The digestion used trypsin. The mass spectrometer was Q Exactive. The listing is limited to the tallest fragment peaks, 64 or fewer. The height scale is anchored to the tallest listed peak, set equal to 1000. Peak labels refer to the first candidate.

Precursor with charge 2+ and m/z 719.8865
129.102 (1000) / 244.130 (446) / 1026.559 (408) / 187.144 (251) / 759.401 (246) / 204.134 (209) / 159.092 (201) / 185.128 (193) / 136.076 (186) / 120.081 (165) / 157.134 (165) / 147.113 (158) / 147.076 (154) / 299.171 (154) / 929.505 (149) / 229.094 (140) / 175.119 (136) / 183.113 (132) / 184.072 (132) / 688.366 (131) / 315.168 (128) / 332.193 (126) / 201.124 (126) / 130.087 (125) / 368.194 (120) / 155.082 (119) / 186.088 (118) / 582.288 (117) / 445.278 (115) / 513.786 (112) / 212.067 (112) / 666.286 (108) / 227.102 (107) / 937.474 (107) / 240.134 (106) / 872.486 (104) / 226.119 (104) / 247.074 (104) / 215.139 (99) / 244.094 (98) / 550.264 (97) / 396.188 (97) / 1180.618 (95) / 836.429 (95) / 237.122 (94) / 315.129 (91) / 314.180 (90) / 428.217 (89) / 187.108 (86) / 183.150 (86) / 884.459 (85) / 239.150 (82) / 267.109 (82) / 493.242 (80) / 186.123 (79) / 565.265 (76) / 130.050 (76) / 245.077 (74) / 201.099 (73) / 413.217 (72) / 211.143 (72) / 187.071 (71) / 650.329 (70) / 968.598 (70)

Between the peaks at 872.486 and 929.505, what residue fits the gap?
The match is glycine (G): gap 57.019, residue mass 57.021.

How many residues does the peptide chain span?
The peptide has 14 residues.

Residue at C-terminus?
K = lysine.

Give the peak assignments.
147.113 -> y1 +K; 204.134 -> y2 +G; 332.193 -> y3 +Q; 445.278 -> y4 +L; 688.366 -> y6 +NE; 759.401 -> y7 +A; 872.486 -> y8 +L; 929.505 -> y9 +G; 1026.559 -> y10 +P; 513.786 -> y10^2+; 185.128 -> b2 +LA; 299.171 -> b3 +N; 413.217 -> b4 +N; 129.102 -> y1-18; 130.087 -> y1-17; 186.123 -> y2-18; 187.108 -> y2-17; 314.180 -> y3-18; 315.168 -> y3-17; 396.188 -> b4-17; 493.242 -> b5-17; 550.264 -> b6-17; 157.134 -> a2; 315.129 -> internal ANE; 428.217 -> internal LANE; 582.288 -> internal PGLANE

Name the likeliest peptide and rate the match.
LANNPGLANELQGK - 0.99

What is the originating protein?
Glycylpeptide N-tetradecanoyltransferase (AA0117_g12499, A0A177E3Y5, Alternaria alternata), residues 96 to 109.